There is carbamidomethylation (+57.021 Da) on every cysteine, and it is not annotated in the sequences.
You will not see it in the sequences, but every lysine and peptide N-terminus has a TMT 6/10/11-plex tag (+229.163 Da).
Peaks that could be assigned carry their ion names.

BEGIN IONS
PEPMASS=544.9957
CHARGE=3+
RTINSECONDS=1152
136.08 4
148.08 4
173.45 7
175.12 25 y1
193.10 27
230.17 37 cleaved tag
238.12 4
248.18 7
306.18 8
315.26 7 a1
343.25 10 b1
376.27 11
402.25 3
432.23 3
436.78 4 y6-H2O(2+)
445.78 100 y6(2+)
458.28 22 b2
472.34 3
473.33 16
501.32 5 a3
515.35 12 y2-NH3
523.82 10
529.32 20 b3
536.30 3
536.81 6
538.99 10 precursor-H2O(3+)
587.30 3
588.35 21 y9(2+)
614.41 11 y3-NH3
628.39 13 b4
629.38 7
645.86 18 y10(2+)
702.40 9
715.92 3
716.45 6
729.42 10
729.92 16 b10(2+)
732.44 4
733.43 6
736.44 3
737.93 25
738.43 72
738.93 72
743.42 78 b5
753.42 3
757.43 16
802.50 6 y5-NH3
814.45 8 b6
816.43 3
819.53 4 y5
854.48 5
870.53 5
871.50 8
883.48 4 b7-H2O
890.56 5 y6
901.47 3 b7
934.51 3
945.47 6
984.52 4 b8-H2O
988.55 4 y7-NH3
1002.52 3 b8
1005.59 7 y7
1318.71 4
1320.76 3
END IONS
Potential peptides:
1. IDAVDASTVKR (99%)
Formula: C65[13C]8H127N17[15N]2O22; Theoretical neutral mass: 1631.9612 Da; Bond coverage: 9 of 10; Measured neutral mass: 1631.965 Da

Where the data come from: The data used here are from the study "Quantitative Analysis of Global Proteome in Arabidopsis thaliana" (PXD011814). The sample originates from Arabidopsis thaliana. The sample: material: seedling. Proteolysis: trypsin. Acquisition details: instrument Q Exactive, fragmentation HCD.